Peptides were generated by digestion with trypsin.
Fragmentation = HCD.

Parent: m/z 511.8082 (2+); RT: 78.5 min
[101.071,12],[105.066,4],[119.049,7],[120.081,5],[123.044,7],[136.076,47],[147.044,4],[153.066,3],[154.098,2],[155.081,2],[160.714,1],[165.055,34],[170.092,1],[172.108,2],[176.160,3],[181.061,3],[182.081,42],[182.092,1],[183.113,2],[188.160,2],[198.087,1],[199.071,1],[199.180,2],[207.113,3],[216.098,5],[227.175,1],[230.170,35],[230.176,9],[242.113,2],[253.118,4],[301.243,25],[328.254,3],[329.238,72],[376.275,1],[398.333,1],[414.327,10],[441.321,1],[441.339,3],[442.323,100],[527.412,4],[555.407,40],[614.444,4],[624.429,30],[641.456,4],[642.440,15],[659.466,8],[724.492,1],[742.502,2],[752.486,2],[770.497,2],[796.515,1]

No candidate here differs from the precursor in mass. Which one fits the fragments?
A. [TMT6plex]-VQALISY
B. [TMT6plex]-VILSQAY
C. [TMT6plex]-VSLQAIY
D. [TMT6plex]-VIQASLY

B

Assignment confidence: almost certain, 98%
What each peak is: 101.07 is imm. Q, 136.08 is imm. Y, 182.08 is y1, 198.09 is SQ-H2O internal, 199.18 is IL-CO internal, 216.10 is SQ internal, 227.18 is IL internal, 230.17 is whole tag, 253.12 is y2, 301.24 is a1, 329.24 is b1, 414.33 is a2, 442.32 is b2, 527.41 is a3, 555.41 is b3, 614.44 is a4, 624.43 is b4-H2O, 642.44 is b4, 742.50 is a5, 752.49 is b5-H2O, 770.50 is b5